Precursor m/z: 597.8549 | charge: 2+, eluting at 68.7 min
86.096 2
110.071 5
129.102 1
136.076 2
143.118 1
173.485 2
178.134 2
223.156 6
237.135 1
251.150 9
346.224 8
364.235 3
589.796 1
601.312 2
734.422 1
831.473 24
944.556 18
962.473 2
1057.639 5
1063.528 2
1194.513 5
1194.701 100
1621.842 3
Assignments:
y6: 734.42
y7: 831.47
y8: 944.56
y9: 1057.64
b2: 251.15
b3: 364.24
b3-H2O: 346.22
a2: 223.16
p: 1194.70
PYSPR internal: 601.31
imm L/I: 86.10
imm H: 110.07
imm Y: 136.08
Leading candidate: HLLPYSPRVL - 90%
Modifications: none
Calculated monoisotopic mass: 1193.6921 Da
Bonds covered: 4 of 9
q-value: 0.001
Species: Homo sapiens

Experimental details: Material from Homo sapiens was analysed. Sample conditions: run type: fraction series; strain: SK-N-MC expressing HLA-A*02:01; material: cells; health: Ewing sarcoma; treatment: untreated; extract: HLA class I peptides (bb7.2 immunoprecipitation); fraction: 5. There was no protease digestion in this experiment. The instrument was Orbitrap Fusion.